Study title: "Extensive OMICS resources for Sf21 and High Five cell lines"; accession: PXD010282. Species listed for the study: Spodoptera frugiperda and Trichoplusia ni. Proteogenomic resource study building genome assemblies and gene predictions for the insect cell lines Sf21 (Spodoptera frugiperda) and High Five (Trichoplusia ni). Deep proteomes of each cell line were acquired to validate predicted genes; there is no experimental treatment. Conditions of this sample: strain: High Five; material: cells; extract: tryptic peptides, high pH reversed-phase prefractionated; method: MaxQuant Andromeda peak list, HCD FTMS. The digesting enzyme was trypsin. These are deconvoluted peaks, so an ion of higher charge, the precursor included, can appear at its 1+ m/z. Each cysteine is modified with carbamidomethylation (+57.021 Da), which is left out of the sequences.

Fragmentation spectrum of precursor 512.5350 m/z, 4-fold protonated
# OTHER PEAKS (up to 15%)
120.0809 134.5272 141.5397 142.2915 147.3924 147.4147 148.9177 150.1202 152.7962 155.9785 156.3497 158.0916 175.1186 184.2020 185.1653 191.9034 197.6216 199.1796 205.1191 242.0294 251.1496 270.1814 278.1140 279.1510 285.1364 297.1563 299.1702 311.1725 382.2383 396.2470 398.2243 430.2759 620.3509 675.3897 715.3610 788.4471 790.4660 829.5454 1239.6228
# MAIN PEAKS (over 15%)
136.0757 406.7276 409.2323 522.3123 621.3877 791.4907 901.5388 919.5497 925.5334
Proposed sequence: IGGTVEDTELIQGLVIPHR, 90%
Elemental formula: C90H151N25O29 | Backbone bonds with an ion: 6 of 18 | Species: Trichoplusia ni | Residues the ladder does not order: I1-I11, G13-L14, P17-H18
Assignments:
158.0916: y1-NH3
175.1186: y1
205.1191: y3++
270.1814: int GLV
299.1702: int IQG
311.1725: b4-H2O
396.2470: y7++
409.2323: y3
522.3123: y4
621.3877: y5
791.4907: y7
919.5497: y8
1239.6228: b12-NH3